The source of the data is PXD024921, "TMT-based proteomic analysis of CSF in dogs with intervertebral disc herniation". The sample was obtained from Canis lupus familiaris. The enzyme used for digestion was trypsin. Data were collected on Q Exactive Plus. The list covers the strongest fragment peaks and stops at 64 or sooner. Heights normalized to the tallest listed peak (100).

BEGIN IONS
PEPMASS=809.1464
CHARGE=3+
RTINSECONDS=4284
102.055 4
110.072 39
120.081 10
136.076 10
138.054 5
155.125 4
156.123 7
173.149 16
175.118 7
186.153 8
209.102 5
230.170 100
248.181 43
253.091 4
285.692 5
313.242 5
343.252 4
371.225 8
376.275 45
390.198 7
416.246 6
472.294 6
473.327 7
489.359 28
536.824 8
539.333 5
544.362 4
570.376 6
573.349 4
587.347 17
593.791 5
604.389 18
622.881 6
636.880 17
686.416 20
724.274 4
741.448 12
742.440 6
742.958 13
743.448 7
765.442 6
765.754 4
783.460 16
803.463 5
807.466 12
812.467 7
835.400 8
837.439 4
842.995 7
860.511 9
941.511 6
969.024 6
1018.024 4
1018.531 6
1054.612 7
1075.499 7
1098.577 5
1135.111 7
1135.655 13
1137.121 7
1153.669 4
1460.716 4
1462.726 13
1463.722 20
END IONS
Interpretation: [TMT6plex]-LENK[TMT6plex]ETVVLEAHDLK[TMT6plex]
Assignment confidence: 0.99
PTMs: a TMT 6/10/11-plex tag on the N-terminus, a TMT 6/10/11-plex tag on K4 and a TMT 6/10/11-plex tag on K15 | Molecular formula: C100[13C]12H188N23[15N]3O32 | Calculated mass: 2424.4197 Da | Backbone bonds with an ion: 12 of 14 | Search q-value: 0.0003 | Species: Canis lupus | Neutral mass: 2424.417 Da | Order not fixed by the main ion series: N3-E5
Peak labels: {"E immonium": 102.055, "H immonium": 110.072, "internal-AH": 209.102, "tag ion": 230.170, "internal-HD": 253.091, "b1": 343.252, "y4²⁺": 371.225, "y1": 376.275, "b2": 472.294, "y2": 489.359, "b5²⁺": 536.824, "b6²⁺": 587.347, "y3": 604.389, "b7²⁺": 636.880, "b8²⁺": 686.416, "y4": 741.448, "b9²⁺": 742.958, "precursor-NH3³⁺": 803.463, "b10²⁺": 807.466, "y5": 812.467, "b11²⁺": 842.995, "y6": 941.511, "b13²⁺": 969.024, "y7": 1054.612, "y8-H2O": 1135.655, "y8": 1153.669}